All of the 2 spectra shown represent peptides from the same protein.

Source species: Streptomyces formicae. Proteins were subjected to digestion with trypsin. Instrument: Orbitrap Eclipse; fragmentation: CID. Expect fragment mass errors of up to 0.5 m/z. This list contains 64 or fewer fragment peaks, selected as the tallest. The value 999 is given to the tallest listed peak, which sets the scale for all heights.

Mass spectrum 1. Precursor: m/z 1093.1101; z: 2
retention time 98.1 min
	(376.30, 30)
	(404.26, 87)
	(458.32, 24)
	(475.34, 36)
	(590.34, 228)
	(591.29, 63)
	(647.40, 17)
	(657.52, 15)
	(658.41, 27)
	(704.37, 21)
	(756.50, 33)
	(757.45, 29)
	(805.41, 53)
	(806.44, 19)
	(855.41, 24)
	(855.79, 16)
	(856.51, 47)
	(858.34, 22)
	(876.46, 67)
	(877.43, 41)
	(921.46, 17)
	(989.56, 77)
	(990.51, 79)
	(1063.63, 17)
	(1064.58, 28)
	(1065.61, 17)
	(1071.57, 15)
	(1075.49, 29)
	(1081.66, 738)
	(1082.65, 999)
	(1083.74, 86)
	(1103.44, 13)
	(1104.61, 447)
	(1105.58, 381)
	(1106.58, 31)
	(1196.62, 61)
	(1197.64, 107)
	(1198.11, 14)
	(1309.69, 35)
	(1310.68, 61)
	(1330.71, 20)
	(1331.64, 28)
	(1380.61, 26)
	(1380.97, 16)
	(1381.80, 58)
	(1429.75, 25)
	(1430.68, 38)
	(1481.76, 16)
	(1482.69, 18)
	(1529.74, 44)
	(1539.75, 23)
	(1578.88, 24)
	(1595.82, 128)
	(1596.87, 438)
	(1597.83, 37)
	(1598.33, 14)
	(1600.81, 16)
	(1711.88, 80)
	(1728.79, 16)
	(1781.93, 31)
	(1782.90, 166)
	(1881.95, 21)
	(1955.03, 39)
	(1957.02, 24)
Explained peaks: y4+ (458.32), y7+ +VAQ (756.50), y8+ +V (855.41), y10+ +PE (1081.66), y11+ +D (1196.62), y12+ +L (1309.69), y16+ (1595.82), y18+ +AD (1781.93), b1+ +[TMTpro]-V (404.26), b2+ +A (475.34), b3+ +D (590.34), b4+ +G (647.40), b5+ +G (704.37), b6+ +T (805.41), b7+ +A (876.46), b8+ +L (989.56), b9+ +D (1104.61), b11+ +PE (1330.71), b12+ +V (1429.75), y10-H2O+ (1063.63), y10-NH3+ (1064.58), y16-NH3+ (1578.88), b7-H2O+ (858.34), a1+ (376.30), b3+ isotope (591.29), b6+ isotope (806.44), b7+ isotope (877.43), y10-NH3+ isotope (1065.61), b9+ isotope (1105.58)
Interpretation: [TMTpro]-VADGGTALDPEVVAQLLGR
Match confidence: 99%

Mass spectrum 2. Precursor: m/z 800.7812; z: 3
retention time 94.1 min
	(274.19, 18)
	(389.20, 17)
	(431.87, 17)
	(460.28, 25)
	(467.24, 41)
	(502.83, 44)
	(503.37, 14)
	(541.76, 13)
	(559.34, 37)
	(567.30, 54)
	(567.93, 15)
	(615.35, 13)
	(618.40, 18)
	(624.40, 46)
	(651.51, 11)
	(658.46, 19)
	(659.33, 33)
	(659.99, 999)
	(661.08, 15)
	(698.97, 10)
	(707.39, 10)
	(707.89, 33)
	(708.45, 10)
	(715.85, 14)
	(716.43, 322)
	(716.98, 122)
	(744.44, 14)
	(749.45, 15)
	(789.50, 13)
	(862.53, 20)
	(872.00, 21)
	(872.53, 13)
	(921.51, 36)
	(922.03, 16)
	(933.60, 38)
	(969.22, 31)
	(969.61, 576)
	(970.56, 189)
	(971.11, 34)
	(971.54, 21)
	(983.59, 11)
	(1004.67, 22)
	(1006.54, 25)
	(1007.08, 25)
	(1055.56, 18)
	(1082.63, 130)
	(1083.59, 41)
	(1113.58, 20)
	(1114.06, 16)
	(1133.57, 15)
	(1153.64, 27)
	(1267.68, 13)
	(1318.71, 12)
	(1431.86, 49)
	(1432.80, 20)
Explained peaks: y4+ (460.28), y5+ +V (559.34), y9+ (969.61), y10+ +L (1082.63), y11+ +A (1153.64), y12+ +N (1267.68), b5+ (862.53), b6+ +A (933.60), b7+ +A (1004.67), b7++ (502.83), b8++ +E (567.30), b9++ +N (624.40), b10+ +A (1318.71), b10++ (659.99), b11+ +L (1431.86), b11++ (716.43), b14++ +PDV (872.00), b15++ +V (921.51), b16++ +V (971.11), b17++ +A (1006.54), y9+ isotope (970.56), y10+ isotope (1083.59), b11+ isotope (1432.80)
Interpretation: [TMTpro]-TITELAAENALPDVVVADVR
Match confidence: 99%

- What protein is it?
  Putative two-component system response regulator (KY5_4745c, A0A291QE78).

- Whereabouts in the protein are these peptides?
  TITELAAENALPDVVVADVR (40-59), VADGGTALDPEVVAQLLGR (128-146).

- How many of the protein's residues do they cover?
  The protein has 219 residues and they cover 39 of them (18%).